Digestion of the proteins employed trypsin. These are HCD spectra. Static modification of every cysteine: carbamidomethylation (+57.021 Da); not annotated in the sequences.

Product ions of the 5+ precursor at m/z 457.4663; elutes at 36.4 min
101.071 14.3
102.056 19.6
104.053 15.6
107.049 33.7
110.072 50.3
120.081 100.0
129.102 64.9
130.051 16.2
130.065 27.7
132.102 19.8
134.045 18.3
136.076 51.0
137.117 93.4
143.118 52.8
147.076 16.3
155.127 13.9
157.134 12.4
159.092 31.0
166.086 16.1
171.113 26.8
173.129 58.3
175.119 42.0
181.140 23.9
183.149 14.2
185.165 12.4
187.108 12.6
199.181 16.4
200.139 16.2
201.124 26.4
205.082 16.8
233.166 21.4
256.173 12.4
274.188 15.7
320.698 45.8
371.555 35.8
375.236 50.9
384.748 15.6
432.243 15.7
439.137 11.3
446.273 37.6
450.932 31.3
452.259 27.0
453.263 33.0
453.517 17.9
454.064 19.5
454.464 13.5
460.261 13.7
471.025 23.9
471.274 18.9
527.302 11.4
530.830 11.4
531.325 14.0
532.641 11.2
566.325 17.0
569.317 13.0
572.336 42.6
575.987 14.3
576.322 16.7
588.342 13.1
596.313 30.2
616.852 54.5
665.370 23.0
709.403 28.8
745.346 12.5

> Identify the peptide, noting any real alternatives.
1. RLRVDKWWGNRKELATVR - 0.99

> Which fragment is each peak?
immonium E: 102.056
immonium W: 159.092
y1: 175.119
y2: 274.188
b5++: 320.698
y3: 375.236
b6++: 384.748
y4: 446.273
p-NH3^5: 454.064
b12+++: 532.641
y10++: 572.336
y11++: 665.370

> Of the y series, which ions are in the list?
y1, y2, y3, y4, y10 and y11.

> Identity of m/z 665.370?
For m/z 665.370, the assignment is y11++: the last 11 residues (WGNRKELATVR), charge 2+.

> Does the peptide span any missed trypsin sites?
It contains 5, located after R1, R3, K6, R11 and K12.

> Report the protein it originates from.
Large ribosomal subunit protein uL6 (RPL9, P32969), residues 54 to 71.